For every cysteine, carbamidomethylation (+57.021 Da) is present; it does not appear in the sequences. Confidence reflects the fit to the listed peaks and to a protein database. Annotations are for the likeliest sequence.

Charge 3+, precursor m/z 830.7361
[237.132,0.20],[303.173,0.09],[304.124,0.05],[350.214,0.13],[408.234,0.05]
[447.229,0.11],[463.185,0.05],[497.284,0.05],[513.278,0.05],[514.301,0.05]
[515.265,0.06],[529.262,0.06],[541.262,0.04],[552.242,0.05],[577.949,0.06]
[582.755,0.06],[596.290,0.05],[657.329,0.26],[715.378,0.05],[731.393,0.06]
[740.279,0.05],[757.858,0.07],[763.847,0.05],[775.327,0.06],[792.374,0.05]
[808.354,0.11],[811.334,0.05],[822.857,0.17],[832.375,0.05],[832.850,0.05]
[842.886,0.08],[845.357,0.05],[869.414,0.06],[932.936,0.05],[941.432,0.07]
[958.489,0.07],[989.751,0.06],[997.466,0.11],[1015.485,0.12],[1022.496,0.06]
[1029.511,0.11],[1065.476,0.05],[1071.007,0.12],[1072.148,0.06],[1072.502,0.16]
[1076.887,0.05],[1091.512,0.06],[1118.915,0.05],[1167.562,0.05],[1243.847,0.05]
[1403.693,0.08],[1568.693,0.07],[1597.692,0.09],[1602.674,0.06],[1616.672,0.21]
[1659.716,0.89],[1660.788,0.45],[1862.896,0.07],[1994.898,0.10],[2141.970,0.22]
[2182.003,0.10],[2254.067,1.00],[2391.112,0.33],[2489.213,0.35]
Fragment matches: 447.229 = y3 +HYK, 1015.485 = y8, 757.858 = y12^2+, 1862.896 = y16, 997.466 = y17^2+ +M, 1071.007 = y18^2+ +F, 2254.067 = y19 +L, 2391.112 = y20 +H, 237.132 = b2 +VH, 350.214 = b3 +L, 497.284 = b4 +F, 1091.512 = b10, 1022.496 = b18^2+, 657.329 = y5-18, 1660.788 = y13-17, 842.886 = b15-17^2+, 529.262 = int. HLFM
Peptide candidates:
- VHLFMAGGYDDRIPENVEHYK [0.90]
Formula: C112H164N30O33S
Theoretical neutral mass: 2489.1798 Da
Share of listed intensity explained: 42%
From protein: Alpha-1,3/1,6-mannosyltransferase ALG2 (Alg2, Q9DBE8)
Residues: 262-282
Residues whose order the peaks leave open: A6-Y9, D11-I13, P14-E18, H19-K21

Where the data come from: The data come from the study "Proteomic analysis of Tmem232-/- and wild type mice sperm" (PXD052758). The sample originates from Mus musculus. Conditions of this sample: material: sperm from caudal epididymis; time: 8 weeks old; multiplexed genotypes: Tmem232 knockout and wild type. Enzyme: trypsin. Acquisition instrument: timsTOF Pro. The peak lists were processed by MaxQuant, which moves fragments of known charge to their 1+ m/z.